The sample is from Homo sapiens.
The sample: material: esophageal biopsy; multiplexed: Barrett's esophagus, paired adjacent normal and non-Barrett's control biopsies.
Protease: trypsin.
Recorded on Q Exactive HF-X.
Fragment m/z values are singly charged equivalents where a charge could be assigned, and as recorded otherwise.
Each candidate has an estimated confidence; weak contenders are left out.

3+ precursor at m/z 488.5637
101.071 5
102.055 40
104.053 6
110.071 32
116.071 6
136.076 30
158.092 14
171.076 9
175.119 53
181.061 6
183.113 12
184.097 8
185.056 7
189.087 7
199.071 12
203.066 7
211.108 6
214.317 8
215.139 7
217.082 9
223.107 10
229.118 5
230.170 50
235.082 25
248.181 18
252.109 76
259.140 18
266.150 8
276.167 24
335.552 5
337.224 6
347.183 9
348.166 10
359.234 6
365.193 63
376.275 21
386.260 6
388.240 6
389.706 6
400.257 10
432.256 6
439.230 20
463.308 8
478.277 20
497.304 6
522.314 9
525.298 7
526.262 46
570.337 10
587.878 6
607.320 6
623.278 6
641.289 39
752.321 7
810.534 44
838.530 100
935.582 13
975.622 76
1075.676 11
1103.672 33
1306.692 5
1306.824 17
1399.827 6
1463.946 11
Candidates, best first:
  NHLLESEDSYTR - 99%
Chemical formula: C61H94N18O24
Matched intensity: 49%
Cleavages seen: 9 of 11
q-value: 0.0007
Protein match: Thyroid receptor-interacting protein 11 (TRIP11, Q15643)
Protein's organism: Homo sapiens
Measured neutral mass: 1462.669 Da
Assignments: {"y1": 175.119, "y2": 276.167, "y3": 439.230, "y4": 526.262, "y5": 641.289, "b2": 252.109, "b3": 365.193, "b4": 478.277, "b5": 607.320, "y1-17": 158.092, "y2-17": 259.140, "y5-18": 623.278, "y6-18": 752.321, "b2-17": 235.082, "b3-18": 347.183, "b3-17": 348.166, "int. DS-18": 185.056, "int. ES-28": 189.087, "int. ES-18": 199.071, "int. DS": 203.066, "int. ES": 217.082, "imm E": 102.055, "imm H": 110.071, "imm Y": 136.076}